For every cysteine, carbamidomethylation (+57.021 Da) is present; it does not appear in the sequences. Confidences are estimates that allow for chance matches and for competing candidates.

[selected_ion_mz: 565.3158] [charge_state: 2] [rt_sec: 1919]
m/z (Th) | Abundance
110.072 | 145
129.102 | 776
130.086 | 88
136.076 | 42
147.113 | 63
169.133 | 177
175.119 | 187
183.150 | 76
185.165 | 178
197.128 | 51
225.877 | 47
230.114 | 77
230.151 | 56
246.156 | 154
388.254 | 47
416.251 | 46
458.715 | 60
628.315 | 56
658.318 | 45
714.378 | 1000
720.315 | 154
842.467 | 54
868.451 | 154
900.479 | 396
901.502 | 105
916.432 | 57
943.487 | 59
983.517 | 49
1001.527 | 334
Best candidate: KTSVPLEEAR [99%]
Mods: none; Formula: C48H84N14O17; Theoretical neutral mass: 1128.6139 Da; Error: +2.8 ppm; Share of listed intensity explained: 53%; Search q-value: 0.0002; Measured neutral mass: 1128.617 Da
Fragment ions: VP-CO internal = 169.133; y1 = 175.119; VP internal = 197.128; b2 = 230.151; y2 = 246.156; a4 = 388.254; b4 = 416.251; y6 = 714.378; y8 = 900.479; y9-H2O = 983.517; y9 = 1001.527

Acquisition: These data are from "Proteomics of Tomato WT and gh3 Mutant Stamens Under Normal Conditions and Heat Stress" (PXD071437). Sample source (organism): Solanum lycopersicum. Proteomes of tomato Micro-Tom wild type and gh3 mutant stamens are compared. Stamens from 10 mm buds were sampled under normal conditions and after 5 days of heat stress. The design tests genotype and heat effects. The digestion used trypsin. Acquisition was done on Q Exactive.